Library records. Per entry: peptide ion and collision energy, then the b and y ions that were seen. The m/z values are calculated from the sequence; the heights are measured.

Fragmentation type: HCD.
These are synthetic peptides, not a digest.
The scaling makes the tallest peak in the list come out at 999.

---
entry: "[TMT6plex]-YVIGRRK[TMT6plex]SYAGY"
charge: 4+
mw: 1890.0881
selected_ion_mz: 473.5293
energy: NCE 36
ms2:
  - mz: 182.08
    intensity: 999
    assignment: "y1"
  - mz: 239.10
    intensity: 430
    assignment: "y2"
  - mz: 325.54
    intensity: 69
    assignment: "b6^3"
  - mz: 393.23
    intensity: 680
    assignment: "b1"
  - mz: 409.76
    intensity: 83
    assignment: "b5^2"
  - mz: 492.30
    intensity: 874
    assignment: "b2"
  - mz: 500.29
    intensity: 333
    assignment: "y11^3"
  - mz: 527.99
    intensity: 194
    assignment: "b9^3"
  - mz: 551.67
    intensity: 111
    assignment: "b10^3"
  - mz: 570.68
    intensity: 250
    assignment: "b11^3"
  - mz: 605.39
    intensity: 180
    assignment: "b3"
  - mz: 615.35
    intensity: 55
    assignment: "y8^2"
  - mz: 643.86
    intensity: 97
    assignment: "y9^2"
  - mz: 662.41
    intensity: 69
    assignment: "b4"
  - mz: 700.40
    intensity: 83
    assignment: "y10^2"
  - mz: 749.94
    intensity: 125
    assignment: "y11^2"
  - mz: 917.49
    intensity: 55
    assignment: "y6"

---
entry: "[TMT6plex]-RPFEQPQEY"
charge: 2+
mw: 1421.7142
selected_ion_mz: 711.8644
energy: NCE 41
ms2:
  - mz: 182.08
    intensity: 500
    assignment: "y1"
  - mz: 380.22
    intensity: 999
    assignment: "b4^2"
  - mz: 386.27
    intensity: 749
    assignment: "b1"
  - mz: 439.18
    intensity: 20
    assignment: "y3"
  - mz: 444.25
    intensity: 899
    assignment: "b5^2"
  - mz: 483.32
    intensity: 50
    assignment: "b2"
  - mz: 492.78
    intensity: 629
    assignment: "b6^2"
  - mz: 536.24
    intensity: 100
    assignment: "y4"
  - mz: 556.81
    intensity: 290
    assignment: "b7^2"
  - mz: 621.33
    intensity: 40
    assignment: "b8^2"
  - mz: 759.44
    intensity: 989
    assignment: "b4"
  - mz: 887.49
    intensity: 500
    assignment: "b5"
  - mz: 984.55
    intensity: 50
    assignment: "b6"
  - mz: 1112.60
    intensity: 40
    assignment: "b7"

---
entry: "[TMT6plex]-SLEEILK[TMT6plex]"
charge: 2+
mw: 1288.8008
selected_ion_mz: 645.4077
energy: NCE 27
ms2:
  - mz: 317.20
    intensity: 549
    assignment: "b1"
  - mz: 376.28
    intensity: 999
    assignment: "y1"
  - mz: 430.29
    intensity: 529
    assignment: "b2"
  - mz: 489.36
    intensity: 729
    assignment: "y2"
  - mz: 559.33
    intensity: 699
    assignment: "b3"
  - mz: 602.44
    intensity: 539
    assignment: "y3"
  - mz: 688.37
    intensity: 769
    assignment: "b4"
  - mz: 731.49
    intensity: 549
    assignment: "y4"
  - mz: 801.46
    intensity: 539
    assignment: "b5"
  - mz: 860.53
    intensity: 360
    assignment: "y5"
  - mz: 914.54
    intensity: 420
    assignment: "b6"
  - mz: 973.61
    intensity: 290
    assignment: "y6"

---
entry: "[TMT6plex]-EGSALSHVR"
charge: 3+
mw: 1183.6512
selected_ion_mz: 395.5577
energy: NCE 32
ms2:
  - mz: 175.12
    intensity: 589
    assignment: "y1"
  - mz: 206.13
    intensity: 160
    assignment: "y3^2"
  - mz: 249.64
    intensity: 110
    assignment: "y4^2"
  - mz: 274.19
    intensity: 260
    assignment: "y2"
  - mz: 411.25
    intensity: 300
    assignment: "y3"
  - mz: 498.28
    intensity: 999
    assignment: "y4"
  - mz: 503.27
    intensity: 140
    assignment: "b3"
  - mz: 574.30
    intensity: 120
    assignment: "b4"
  - mz: 611.36
    intensity: 100
    assignment: "y5"
  - mz: 682.40
    intensity: 30
    assignment: "y6"
  - mz: 687.39
    intensity: 50
    assignment: "b5"

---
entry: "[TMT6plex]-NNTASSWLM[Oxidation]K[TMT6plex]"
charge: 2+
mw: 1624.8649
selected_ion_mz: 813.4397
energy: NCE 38
ms2:
  - mz: 344.21
    intensity: 670
    assignment: "b1"
  - mz: 376.28
    intensity: 999
    assignment: "y1"
  - mz: 458.26
    intensity: 521
    assignment: "b2"
  - mz: 523.31
    intensity: 106
    assignment: "y2"
  - mz: 559.30
    intensity: 553
    assignment: "b3"
  - mz: 630.34
    intensity: 542
    assignment: "b4"
  - mz: 636.40
    intensity: 85
    assignment: "y3"
  - mz: 717.37
    intensity: 478
    assignment: "b5"
  - mz: 804.40
    intensity: 606
    assignment: "b6"
  - mz: 822.47
    intensity: 32
    assignment: "y4"
  - mz: 909.51
    intensity: 53
    assignment: "y5"
  - mz: 990.48
    intensity: 383
    assignment: "b7"
  - mz: 996.54
    intensity: 42
    assignment: "y6"
  - mz: 1067.58
    intensity: 32
    assignment: "y7"
  - mz: 1103.57
    intensity: 308
    assignment: "b8"
  - mz: 1168.62
    intensity: 53
    assignment: "y8"

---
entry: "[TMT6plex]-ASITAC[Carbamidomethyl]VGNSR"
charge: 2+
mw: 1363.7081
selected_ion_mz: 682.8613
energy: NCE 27
ms2:
  - mz: 175.12
    intensity: 410
    assignment: "y1"
  - mz: 262.15
    intensity: 160
    assignment: "y2"
  - mz: 301.21
    intensity: 999
    assignment: "b1"
  - mz: 376.19
    intensity: 50
    assignment: "y3"
  - mz: 388.24
    intensity: 549
    assignment: "b2"
  - mz: 433.22
    intensity: 200
    assignment: "y4"
  - mz: 501.32
    intensity: 370
    assignment: "b3"
  - mz: 532.28
    intensity: 110
    assignment: "y5"
  - mz: 602.37
    intensity: 330
    assignment: "b4"
  - mz: 673.41
    intensity: 290
    assignment: "b5"
  - mz: 692.31
    intensity: 150
    assignment: "y6"
  - mz: 763.35
    intensity: 220
    assignment: "y7"
  - mz: 833.44
    intensity: 270
    assignment: "b6"
  - mz: 864.40
    intensity: 340
    assignment: "y8"
  - mz: 932.51
    intensity: 180
    assignment: "b7"
  - mz: 977.48
    intensity: 150
    assignment: "y9"
  - mz: 989.53
    intensity: 80
    assignment: "b8"
  - mz: 1064.52
    intensity: 400
    assignment: "y10"
  - mz: 1103.57
    intensity: 60
    assignment: "b9"
  - mz: 1190.60
    intensity: 80
    assignment: "b10"

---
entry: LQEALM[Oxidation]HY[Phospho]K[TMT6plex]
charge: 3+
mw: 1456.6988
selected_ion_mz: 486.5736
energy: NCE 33
ms2:
  - mz: 242.15
    intensity: 529
    assignment: "b2"
  - mz: 371.19
    intensity: 60
    assignment: "b3"
  - mz: 376.28
    intensity: 440
    assignment: "y1"
  - mz: 378.69
    intensity: 669
    assignment: "y3^2"
  - mz: 420.21
    intensity: 559
    assignment: "b7^2"
  - mz: 452.20
    intensity: 639
    assignment: "y4^2"
  - mz: 508.75
    intensity: 460
    assignment: "y5^2"
  - mz: 544.26
    intensity: 509
    assignment: "y6^2"
  - mz: 608.79
    intensity: 999
    assignment: "y7^2"
  - mz: 619.31
    intensity: 539
    assignment: "y2"
  - mz: 672.81
    intensity: 90
    assignment: "y8^2"
  - mz: 756.36
    intensity: 410
    assignment: "y3"
  - mz: 839.41
    intensity: 110
    assignment: "b7"

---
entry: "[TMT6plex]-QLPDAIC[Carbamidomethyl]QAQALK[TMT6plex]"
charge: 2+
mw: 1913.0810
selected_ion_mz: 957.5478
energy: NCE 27
ms2:
  - mz: 358.23
    intensity: 509
    assignment: "b1"
  - mz: 376.28
    intensity: 370
    assignment: "y1"
  - mz: 471.31
    intensity: 999
    assignment: "b2"
  - mz: 489.36
    intensity: 160
    assignment: "y2"
  - mz: 560.40
    intensity: 160
    assignment: "y3"
  - mz: 683.39
    intensity: 470
    assignment: "b4"
  - mz: 688.46
    intensity: 120
    assignment: "y4"
  - mz: 722.40
    intensity: 80
    assignment: "y11^2"
  - mz: 754.43
    intensity: 100
    assignment: "b5"
  - mz: 759.49
    intensity: 70
    assignment: "y5"
  - mz: 778.94
    intensity: 130
    assignment: "y12^2"
  - mz: 867.51
    intensity: 200
    assignment: "b6"
  - mz: 887.55
    intensity: 50
    assignment: "y6"
  - mz: 1027.54
    intensity: 30
    assignment: "b7"
  - mz: 1047.58
    intensity: 170
    assignment: "y7"
  - mz: 1155.60
    intensity: 50
    assignment: "b8"
  - mz: 1160.67
    intensity: 50
    assignment: "y8"
  - mz: 1226.64
    intensity: 50
    assignment: "b9"
  - mz: 1231.70
    intensity: 270
    assignment: "y9"
  - mz: 1354.70
    intensity: 50
    assignment: "b10"
  - mz: 1425.74
    intensity: 50
    assignment: "b11"
  - mz: 1443.78
    intensity: 360
    assignment: "y11"
  - mz: 1538.82
    intensity: 50
    assignment: "b12"
  - mz: 1556.87
    intensity: 80
    assignment: "y12"

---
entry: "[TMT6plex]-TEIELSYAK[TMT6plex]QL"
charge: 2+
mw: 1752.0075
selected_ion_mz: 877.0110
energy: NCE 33
ms2:
  - mz: 260.16
    intensity: 20
    assignment: "y2"
  - mz: 331.22
    intensity: 390
    assignment: "b1"
  - mz: 460.26
    intensity: 949
    assignment: "b2"
  - mz: 573.34
    intensity: 470
    assignment: "b3"
  - mz: 617.42
    intensity: 350
    assignment: "y3"
  - mz: 688.46
    intensity: 320
    assignment: "y4"
  - mz: 702.39
    intensity: 729
    assignment: "b4"
  - mz: 747.43
    intensity: 999
    assignment: "b9^2"
  - mz: 811.46
    intensity: 999
    assignment: "b10^2"
  - mz: 815.47
    intensity: 450
    assignment: "b5"
  - mz: 851.52
    intensity: 300
    assignment: "y5"
  - mz: 902.50
    intensity: 330
    assignment: "b6"
  - mz: 938.55
    intensity: 500
    assignment: "y6"
  - mz: 1051.63
    intensity: 310
    assignment: "y7"
  - mz: 1065.57
    intensity: 130
    assignment: "b7"
  - mz: 1136.60
    intensity: 180
    assignment: "b8"
  - mz: 1180.68
    intensity: 350
    assignment: "y8"
  - mz: 1293.76
    intensity: 220
    assignment: "y9"
  - mz: 1422.80
    intensity: 130
    assignment: "y10"

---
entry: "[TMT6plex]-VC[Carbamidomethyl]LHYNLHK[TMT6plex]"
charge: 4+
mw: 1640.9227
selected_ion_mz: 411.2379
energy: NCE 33
ms2:
  - mz: 257.17
    intensity: 340
    assignment: "y2^2"
  - mz: 313.71
    intensity: 50
    assignment: "y3^2"
  - mz: 329.24
    intensity: 220
    assignment: "b1"
  - mz: 347.53
    intensity: 70
    assignment: "y6^3"
  - mz: 370.21
    intensity: 450
    assignment: "b4^2"
  - mz: 376.28
    intensity: 999
    assignment: "y1"
  - mz: 422.89
    intensity: 10
    assignment: "b8^3"
  - mz: 451.74
    intensity: 190
    assignment: "b5^2"
  - mz: 452.27
    intensity: 180
    assignment: "y5^2"
  - mz: 489.27
    intensity: 450
    assignment: "b2"
  - mz: 508.76
    intensity: 579
    assignment: "b6^2"
  - mz: 513.33
    intensity: 340
    assignment: "y2"
  - mz: 520.80
    intensity: 130
    assignment: "y6^2"
  - mz: 565.30
    intensity: 80
    assignment: "b7^2"
  - mz: 577.34
    intensity: 10
    assignment: "y7^2"
  - mz: 602.35
    intensity: 290
    assignment: "b3"
  - mz: 626.42
    intensity: 60
    assignment: "y3"
  - mz: 657.35
    intensity: 20
    assignment: "y8^2"
  - mz: 739.41
    intensity: 80
    assignment: "b4"
  - mz: 740.46
    intensity: 70
    assignment: "y4"
  - mz: 903.52
    intensity: 20
    assignment: "y5"
  - mz: 1016.52
    intensity: 10
    assignment: "b6"

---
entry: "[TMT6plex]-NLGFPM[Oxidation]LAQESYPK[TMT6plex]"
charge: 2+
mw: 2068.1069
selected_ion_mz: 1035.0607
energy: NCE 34
ms2:
  - mz: 344.21
    intensity: 250
    assignment: "b1"
  - mz: 376.28
    intensity: 140
    assignment: "y1"
  - mz: 457.30
    intensity: 190
    assignment: "b2"
  - mz: 473.33
    intensity: 999
    assignment: "y2"
  - mz: 514.32
    intensity: 360
    assignment: "b3"
  - mz: 636.39
    intensity: 130
    assignment: "y3"
  - mz: 661.39
    intensity: 569
    assignment: "b4"
  - mz: 704.87
    intensity: 30
    assignment: "y10^2"
  - mz: 723.42
    intensity: 170
    assignment: "y4"
  - mz: 758.44
    intensity: 20
    assignment: "b5"
  - mz: 852.47
    intensity: 80
    assignment: "y5"
  - mz: 905.48
    intensity: 40
    assignment: "b6"
  - mz: 980.53
    intensity: 80
    assignment: "y6"
  - mz: 1018.56
    intensity: 40
    assignment: "b7"
  - mz: 1051.56
    intensity: 80
    assignment: "y7"
  - mz: 1089.60
    intensity: 40
    assignment: "b8"
  - mz: 1164.65
    intensity: 20
    assignment: "y8"
  - mz: 1217.66
    intensity: 10
    assignment: "b9"
  - mz: 1346.70
    intensity: 10
    assignment: "b10"
  - mz: 1408.73
    intensity: 50
    assignment: "y10"
  - mz: 1596.79
    intensity: 10
    assignment: "b12"

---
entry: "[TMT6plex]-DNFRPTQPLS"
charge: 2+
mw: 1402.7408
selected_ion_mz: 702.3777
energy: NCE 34
ms2:
  - mz: 106.05
    intensity: 20
    assignment: "y1"
  - mz: 219.13
    intensity: 250
    assignment: "y2"
  - mz: 316.19
    intensity: 809
    assignment: "y3"
  - mz: 345.20
    intensity: 929
    assignment: "b1"
  - mz: 430.23
    intensity: 50
    assignment: "b5^2"
  - mz: 444.25
    intensity: 60
    assignment: "y4"
  - mz: 459.24
    intensity: 460
    assignment: "b2"
  - mz: 480.76
    intensity: 240
    assignment: "b6^2"
  - mz: 530.28
    intensity: 30
    assignment: "y9^2"
  - mz: 544.79
    intensity: 949
    assignment: "b7^2"
  - mz: 545.29
    intensity: 420
    assignment: "y5"
  - mz: 593.31
    intensity: 919
    assignment: "b8^2"
  - mz: 606.31
    intensity: 290
    assignment: "b3"
  - mz: 642.35
    intensity: 160
    assignment: "y6"
  - mz: 649.86
    intensity: 999
    assignment: "b9^2"
  - mz: 762.41
    intensity: 170
    assignment: "b4"
  - mz: 798.45
    intensity: 60
    assignment: "y7"
  - mz: 945.52
    intensity: 100
    assignment: "y8"
  - mz: 960.51
    intensity: 90
    assignment: "b6"
  - mz: 1059.56
    intensity: 450
    assignment: "y9"
  - mz: 1088.57
    intensity: 190
    assignment: "b7"
  - mz: 1185.62
    intensity: 20
    assignment: "b8"

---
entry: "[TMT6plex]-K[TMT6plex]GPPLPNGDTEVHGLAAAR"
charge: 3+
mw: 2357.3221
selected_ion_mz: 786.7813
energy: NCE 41
ms2:
  - mz: 175.12
    intensity: 450
    assignment: "y1"
  - mz: 246.16
    intensity: 60
    assignment: "y2"
  - mz: 294.22
    intensity: 270
    assignment: "b1^2"
  - mz: 317.19
    intensity: 90
    assignment: "y3"
  - mz: 322.73
    intensity: 999
    assignment: "b2^2"
  - mz: 371.25
    intensity: 579
    assignment: "b3^2"
  - mz: 388.23
    intensity: 110
    assignment: "y4"
  - mz: 419.78
    intensity: 30
    assignment: "b4^2"
  - mz: 476.32
    intensity: 180
    assignment: "b5^2"
  - mz: 501.31
    intensity: 80
    assignment: "y5"
  - mz: 558.34
    intensity: 350
    assignment: "y6"
  - mz: 581.87
    intensity: 20
    assignment: "b7^2"
  - mz: 587.43
    intensity: 320
    assignment: "b1"
  - mz: 610.38
    intensity: 20
    assignment: "b8^2"
  - mz: 644.45
    intensity: 260
    assignment: "b2"
  - mz: 667.90
    intensity: 90
    assignment: "b9^2"
  - mz: 695.39
    intensity: 200
    assignment: "y7"
  - mz: 704.35
    intensity: 10
    assignment: "y14^2"
  - mz: 718.42
    intensity: 20
    assignment: "b10^2"
  - mz: 741.50
    intensity: 80
    assignment: "b3"
  - mz: 782.94
    intensity: 40
    assignment: "b11^2"
  - mz: 794.46
    intensity: 130
    assignment: "y8"
  - mz: 923.51
    intensity: 30
    assignment: "y9"
  - mz: 951.64
    intensity: 70
    assignment: "b5"
  - mz: 1024.55
    intensity: 160
    assignment: "y10"
  - mz: 1139.58
    intensity: 10
    assignment: "y11"
  - mz: 1196.60
    intensity: 40
    assignment: "y12"
  - mz: 1310.64
    intensity: 30
    assignment: "y13"
  - mz: 1334.78
    intensity: 10
    assignment: "b9"
  - mz: 1407.70
    intensity: 70
    assignment: "y14"